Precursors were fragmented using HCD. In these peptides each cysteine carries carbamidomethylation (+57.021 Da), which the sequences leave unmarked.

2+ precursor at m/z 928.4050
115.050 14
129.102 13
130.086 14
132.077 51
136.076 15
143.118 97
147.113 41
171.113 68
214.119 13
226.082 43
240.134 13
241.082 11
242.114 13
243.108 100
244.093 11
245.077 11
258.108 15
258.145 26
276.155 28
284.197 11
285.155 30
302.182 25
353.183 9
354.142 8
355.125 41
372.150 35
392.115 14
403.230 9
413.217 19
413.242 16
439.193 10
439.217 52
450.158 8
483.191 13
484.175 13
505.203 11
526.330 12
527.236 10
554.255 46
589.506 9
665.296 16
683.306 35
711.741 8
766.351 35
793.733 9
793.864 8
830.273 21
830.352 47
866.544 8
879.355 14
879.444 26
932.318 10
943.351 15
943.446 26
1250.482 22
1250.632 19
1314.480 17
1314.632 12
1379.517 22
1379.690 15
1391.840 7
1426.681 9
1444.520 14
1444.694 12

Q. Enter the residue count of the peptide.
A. Residues: 15.

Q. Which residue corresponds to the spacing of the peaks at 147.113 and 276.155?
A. They sit 129.042 apart, and that matches glutamate (E) (residue mass 129.043).

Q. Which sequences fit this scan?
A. AVNQENEQLM[Oxidation]EDYEK
Est. probability: 0.99
Runners-up: -

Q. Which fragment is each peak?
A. 129.102 y1-H2O, 130.086 y1-NH3, 136.076 Y immonium, 143.118 a2, 147.113 y1, 171.113 b2, 258.145 y2-H2O, 276.155 y2, 285.155 b3, 354.142 int(NQE-H2O), 372.150 int(NQE), 392.115 int(M[Oxidation]ED), 413.217 b4, 439.217 y3, 527.236 y8-H2O²⁺

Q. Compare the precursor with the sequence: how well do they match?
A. Referenced to the computed m/z of 928.4044, the error is +0.7 ppm.

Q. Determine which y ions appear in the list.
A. y1, y2 and y3.